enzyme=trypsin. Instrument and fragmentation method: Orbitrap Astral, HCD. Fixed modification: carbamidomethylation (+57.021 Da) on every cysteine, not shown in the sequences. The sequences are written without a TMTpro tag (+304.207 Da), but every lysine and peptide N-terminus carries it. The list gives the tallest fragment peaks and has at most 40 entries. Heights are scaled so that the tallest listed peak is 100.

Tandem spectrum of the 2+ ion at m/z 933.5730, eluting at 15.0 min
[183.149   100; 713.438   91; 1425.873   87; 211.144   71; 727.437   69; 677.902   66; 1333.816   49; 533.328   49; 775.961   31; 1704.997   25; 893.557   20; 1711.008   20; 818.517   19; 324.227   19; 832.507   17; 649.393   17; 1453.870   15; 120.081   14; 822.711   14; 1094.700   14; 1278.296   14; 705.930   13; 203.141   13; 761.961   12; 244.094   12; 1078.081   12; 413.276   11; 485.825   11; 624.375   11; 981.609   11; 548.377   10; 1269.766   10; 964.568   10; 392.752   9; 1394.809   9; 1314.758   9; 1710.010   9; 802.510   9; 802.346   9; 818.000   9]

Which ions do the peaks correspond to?
- a11, 1425.873
- b11^2, 727.437
- b10^2, 677.902
- y13, 1333.816
- b2, 533.328
- b12^2, 775.961
- int. PIL, 324.227
- b13^2, 832.507
- b9^2, 649.393
- b11, 1453.870
- b7-NH3, 1094.700
- y2, 203.141
- int. GEG, 244.094
- y4, 413.276
- b6-NH3, 981.609
- b4, 802.510

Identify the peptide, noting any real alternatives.
  IDLRPVLGEGVPILA, 0.99

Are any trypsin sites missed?
Zero.

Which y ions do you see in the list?
y2, y4 and y13.

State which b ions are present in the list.
b2, b4, b9, b10, b11, b12 and b13.